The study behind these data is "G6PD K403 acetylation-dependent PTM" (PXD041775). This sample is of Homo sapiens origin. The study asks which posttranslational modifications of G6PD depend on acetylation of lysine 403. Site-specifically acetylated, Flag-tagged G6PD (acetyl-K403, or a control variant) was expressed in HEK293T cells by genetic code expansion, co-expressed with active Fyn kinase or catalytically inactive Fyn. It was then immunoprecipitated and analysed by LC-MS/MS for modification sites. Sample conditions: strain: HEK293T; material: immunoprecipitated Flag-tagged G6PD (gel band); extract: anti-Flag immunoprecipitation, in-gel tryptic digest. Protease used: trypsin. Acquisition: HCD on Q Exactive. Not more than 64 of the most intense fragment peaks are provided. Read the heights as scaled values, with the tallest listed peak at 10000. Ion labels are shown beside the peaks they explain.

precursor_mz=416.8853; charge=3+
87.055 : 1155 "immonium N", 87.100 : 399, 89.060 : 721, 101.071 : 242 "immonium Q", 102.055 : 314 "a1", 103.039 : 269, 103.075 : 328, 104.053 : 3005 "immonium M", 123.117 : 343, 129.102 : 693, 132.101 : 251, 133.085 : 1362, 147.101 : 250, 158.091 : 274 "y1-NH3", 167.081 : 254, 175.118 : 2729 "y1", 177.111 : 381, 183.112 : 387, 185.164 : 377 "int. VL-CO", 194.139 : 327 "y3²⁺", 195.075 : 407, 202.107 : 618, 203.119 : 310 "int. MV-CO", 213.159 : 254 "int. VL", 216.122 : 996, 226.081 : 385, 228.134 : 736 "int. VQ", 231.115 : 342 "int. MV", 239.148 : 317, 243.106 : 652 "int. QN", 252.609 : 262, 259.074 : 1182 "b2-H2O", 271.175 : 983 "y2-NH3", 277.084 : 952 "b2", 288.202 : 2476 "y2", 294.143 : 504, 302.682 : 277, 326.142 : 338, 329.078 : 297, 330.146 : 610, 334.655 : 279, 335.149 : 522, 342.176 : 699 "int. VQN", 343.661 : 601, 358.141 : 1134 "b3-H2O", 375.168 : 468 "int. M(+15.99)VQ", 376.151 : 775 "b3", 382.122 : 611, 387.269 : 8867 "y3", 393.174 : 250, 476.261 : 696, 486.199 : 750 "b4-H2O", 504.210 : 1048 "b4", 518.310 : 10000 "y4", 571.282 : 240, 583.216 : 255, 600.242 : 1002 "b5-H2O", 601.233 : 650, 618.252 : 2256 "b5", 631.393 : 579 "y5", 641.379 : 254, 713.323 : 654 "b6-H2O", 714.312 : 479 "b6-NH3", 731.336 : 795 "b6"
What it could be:
1) EM(+15.99)VQNLMVLR	confident, 99%
Elemental formula: C52H93N15O16S2; Calculated monoisotopic mass: 1247.6366 Da; Intensity explained: 75%; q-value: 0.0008; From protein: Glucose-6-phosphate 1-dehydrogenase (G6PD, P11413); Taxon: Homo sapiens; Order not shown by the fragments: E1-M2